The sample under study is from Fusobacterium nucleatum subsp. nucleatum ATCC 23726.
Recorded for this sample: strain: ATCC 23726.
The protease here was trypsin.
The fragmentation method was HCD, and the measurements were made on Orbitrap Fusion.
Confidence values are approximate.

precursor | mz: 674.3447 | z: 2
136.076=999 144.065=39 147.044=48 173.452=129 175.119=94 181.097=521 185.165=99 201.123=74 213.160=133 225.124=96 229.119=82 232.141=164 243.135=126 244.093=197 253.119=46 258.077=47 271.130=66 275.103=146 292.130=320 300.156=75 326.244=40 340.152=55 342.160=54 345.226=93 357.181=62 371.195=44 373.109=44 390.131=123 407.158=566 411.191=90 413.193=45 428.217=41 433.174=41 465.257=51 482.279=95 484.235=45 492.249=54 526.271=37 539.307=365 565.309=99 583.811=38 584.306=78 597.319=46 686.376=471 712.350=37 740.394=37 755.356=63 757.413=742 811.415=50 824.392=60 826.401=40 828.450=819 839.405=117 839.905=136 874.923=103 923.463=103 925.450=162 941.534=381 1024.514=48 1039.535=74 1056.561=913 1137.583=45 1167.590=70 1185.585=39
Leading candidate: YQDLAAFGHIGR (very strong)
Elemental formula: C61H90N18O17; Precursor error: +1.3 ppm; Cleavages seen: 9 of 11; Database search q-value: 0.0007; Neutral mass: 1346.675 Da
Peak annotations:
136.076=999 [imm(Y)] 144.065=39 [?] 147.044=48 [?] 173.452=129 [?] 175.119=94 [y1] 181.097=521 [?] 185.165=99 [?] 201.123=74 [int. DL-28] 213.160=133 [?] 225.124=96 [?] 229.119=82 [int. DL] 232.141=164 [y2] 243.135=126 [?] 244.093=197 [int. QD] 253.119=46 [?] 258.077=47 [?] 271.130=66 [?] 275.103=146 [b2-17] 292.130=320 [b2] 300.156=75 [int. DLA] 326.244=40 [?] 340.152=55 [?] 342.160=54 [?] 345.226=93 [y3] 357.181=62 [int. QDL] 371.195=44 [int. DLAA] 373.109=44 [?] 390.131=123 [b3-17] 407.158=566 [b3] 411.191=90 [?] 413.193=45 [int. AFGH] 428.217=41 [int. QDLA] 433.174=41 [?] 465.257=51 [y4-17] 482.279=95 [?] 484.235=45 [?] 492.249=54 [?] 526.271=37 [?] 539.307=365 [y5] 565.309=99 [?] 583.811=38 [y11-18(2+)] 584.306=78 [y11-17(2+)] 597.319=46 [?] 686.376=471 [y6] 712.350=37 [?] 740.394=37 [?] 755.356=63 [?] 757.413=742 [y7] 811.415=50 [?] 824.392=60 [?] 826.401=40 [?] 828.450=819 [y8] 839.405=117 [?] 839.905=136 [?] 874.923=103 [?] 923.463=103 [?] 925.450=162 [?] 941.534=381 [y9] 1024.514=48 [?] 1039.535=74 [y10-17] 1056.561=913 [y10] 1137.583=45 [?] 1167.590=70 [y11-17] 1185.585=39 [?]